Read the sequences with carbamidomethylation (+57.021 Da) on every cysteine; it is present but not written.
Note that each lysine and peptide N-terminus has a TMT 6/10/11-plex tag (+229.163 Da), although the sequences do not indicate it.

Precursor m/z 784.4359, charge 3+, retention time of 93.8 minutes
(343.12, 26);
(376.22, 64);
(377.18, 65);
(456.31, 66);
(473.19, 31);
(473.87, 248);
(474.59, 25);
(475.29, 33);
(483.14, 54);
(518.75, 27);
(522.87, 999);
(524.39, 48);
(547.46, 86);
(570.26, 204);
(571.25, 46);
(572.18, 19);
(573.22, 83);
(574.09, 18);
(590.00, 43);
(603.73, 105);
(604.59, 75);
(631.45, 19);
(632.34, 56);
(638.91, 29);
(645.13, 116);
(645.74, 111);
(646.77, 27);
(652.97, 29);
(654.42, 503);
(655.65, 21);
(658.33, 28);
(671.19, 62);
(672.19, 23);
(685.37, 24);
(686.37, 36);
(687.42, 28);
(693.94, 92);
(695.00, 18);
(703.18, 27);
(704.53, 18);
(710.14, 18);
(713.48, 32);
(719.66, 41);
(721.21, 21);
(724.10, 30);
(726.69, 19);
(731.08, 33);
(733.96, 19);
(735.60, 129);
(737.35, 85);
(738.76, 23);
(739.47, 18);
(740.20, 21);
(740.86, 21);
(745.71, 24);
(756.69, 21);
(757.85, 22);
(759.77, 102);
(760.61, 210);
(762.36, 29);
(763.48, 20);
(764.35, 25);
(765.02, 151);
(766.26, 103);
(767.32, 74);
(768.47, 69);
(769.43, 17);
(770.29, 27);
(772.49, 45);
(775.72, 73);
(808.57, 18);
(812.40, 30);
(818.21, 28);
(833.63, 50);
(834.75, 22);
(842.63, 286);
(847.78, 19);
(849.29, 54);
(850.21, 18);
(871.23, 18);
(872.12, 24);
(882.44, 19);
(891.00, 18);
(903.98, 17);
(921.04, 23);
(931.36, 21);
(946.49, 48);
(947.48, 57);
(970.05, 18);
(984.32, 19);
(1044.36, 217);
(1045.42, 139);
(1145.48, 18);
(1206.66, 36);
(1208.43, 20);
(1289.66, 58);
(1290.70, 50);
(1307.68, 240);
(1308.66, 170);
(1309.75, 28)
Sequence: HPPLYQAGLTPPLS(+79.97)PPK
Confidence in the match: high, 99%
Molecular formula: C102[13C]8H174N23[15N]2O29P | Theoretical neutral mass: 2350.2856 Da | Cleavages seen: 9 of 16 | Protein: Proline-rich protein 12 (PRR12, Q9ULL5) | Species: Homo sapiens | Measured neutral mass: 2350.286 Da
Fragment ions:
y1	376.22
y2	473.19
y3	570.26
y4	737.35
y7	1044.36
y7²⁺	522.87
y8²⁺	573.22
y10²⁺	658.33
y12²⁺	757.85
b8²⁺	547.46
b9	1206.66
b9²⁺	603.73
b10	1307.68
b10²⁺	654.42
y7-H3PO4	946.49
y7-H3PO4²⁺	473.87
y8-H3PO4²⁺	524.39
b14-H3PO4²⁺	842.63
y11-H3PO4²⁺ or b10-H2O²⁺	645.13
y11²⁺ or b11-H2O²⁺	693.94
y3 iso1	571.25
y7 iso1	1045.42
b10 iso1	1308.66

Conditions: The sample was obtained from Homo sapiens. Experimental condition: strain: HEK293T; material: cells; extract: phosphopeptide enrichment (Fe-NTA); fraction: 1. The proteins were cleaved with trypsin. Fragmentation by CID; spectra measured on Orbitrap Fusion Lumos. Fragment m/z values are accurate only to about 0.5.